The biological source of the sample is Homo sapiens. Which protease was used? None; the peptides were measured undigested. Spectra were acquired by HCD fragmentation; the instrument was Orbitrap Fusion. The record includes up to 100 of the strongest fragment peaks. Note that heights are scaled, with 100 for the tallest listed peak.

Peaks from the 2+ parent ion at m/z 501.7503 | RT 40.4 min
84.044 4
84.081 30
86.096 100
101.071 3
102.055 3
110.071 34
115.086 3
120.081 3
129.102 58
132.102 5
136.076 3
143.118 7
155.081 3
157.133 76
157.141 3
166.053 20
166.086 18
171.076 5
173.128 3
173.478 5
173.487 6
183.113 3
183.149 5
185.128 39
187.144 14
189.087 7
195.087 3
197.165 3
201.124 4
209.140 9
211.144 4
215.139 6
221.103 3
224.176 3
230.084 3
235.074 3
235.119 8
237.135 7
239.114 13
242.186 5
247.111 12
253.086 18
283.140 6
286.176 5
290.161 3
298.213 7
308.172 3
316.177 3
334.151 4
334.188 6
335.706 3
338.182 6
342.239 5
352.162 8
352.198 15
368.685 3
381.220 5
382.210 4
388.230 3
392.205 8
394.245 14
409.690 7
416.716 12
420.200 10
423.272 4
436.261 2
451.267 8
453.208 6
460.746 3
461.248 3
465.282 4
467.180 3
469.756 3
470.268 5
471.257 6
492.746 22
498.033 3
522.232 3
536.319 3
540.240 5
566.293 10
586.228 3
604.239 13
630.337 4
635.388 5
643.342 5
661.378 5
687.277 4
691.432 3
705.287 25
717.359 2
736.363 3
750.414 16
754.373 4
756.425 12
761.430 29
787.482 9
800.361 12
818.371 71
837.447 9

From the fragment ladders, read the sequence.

Precursor m/z = 501.7503, charge = 2+, neutral mass = 1001.486 Da.

y series (read from the C-terminus; start 19.018, water plus a proton):
y1 166.053: +147.035 = M(+15.99)
y2 253.086: +87.033 = S
y4 467.180: +214.094 = possibly D + V
y5 604.239: +137.059 = H
y6 705.287: +101.048 = T
y7 818.371: +113.084 = L/I
Remaining mass between the last y ion and MH+: 184.12 = possibly A + L/I

b ions read from the N-terminal end; the starting point is a proton (1.007):
b2 185.128: +184.121 = possibly A + L/I
b3 298.213: +113.085 = L/I
b5 536.319: +238.106 = possibly H + T
b6 635.388: +99.069 = V
b7 750.414: +115.026 = D
b8 837.447: +87.033 = S
What remains between the final b ion and the whole peptide (MH+, less water)? 147.04 = M(+15.99)

Result: {184.121}LTHVDSM[+15.9949], incomplete where a mass is shown. L stands for leucine or isoleucine, which have the same mass.

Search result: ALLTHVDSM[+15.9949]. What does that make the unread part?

The gap of 184.121 is AL, calculated 184.121.
Total: 1001.485 Da calculated, 1001.486 Da from the precursor.

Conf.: 99%
Identified fragments: 86.10: imm L/I, 102.06: y1-CH4SO, 110.07: imm H, 157.13: a2, 166.05: y1, 185.13: b2, 187.14: internal LT-CO, 189.09: y2-CH4SO, 209.14: internal HV-CO, 215.14: internal LT, 221.10: internal TH-H2O, 235.07: y2-H2O, 237.14: internal HV, 239.11: internal TH, 253.09: y2, 298.21: b3, 334.19: internal LTH-H2O, 338.18: internal THV, 352.16: internal HVD, 352.20: internal LTH, 409.69: y7++, 451.27: internal LTHV, 453.21: internal THVD, 465.28: internal LLTH, 467.18: y4, 492.75: precursor-H2O++, 536.32: b5, 540.24: y5-CH4SO, 586.23: y5-H2O, 604.24: y5, 635.39: b6, 687.28: y6-H2O, 705.29: y6, 750.41: b7, 754.37: y7-CH4SO, 800.36: y7-H2O, 818.37: y7, 837.45: b8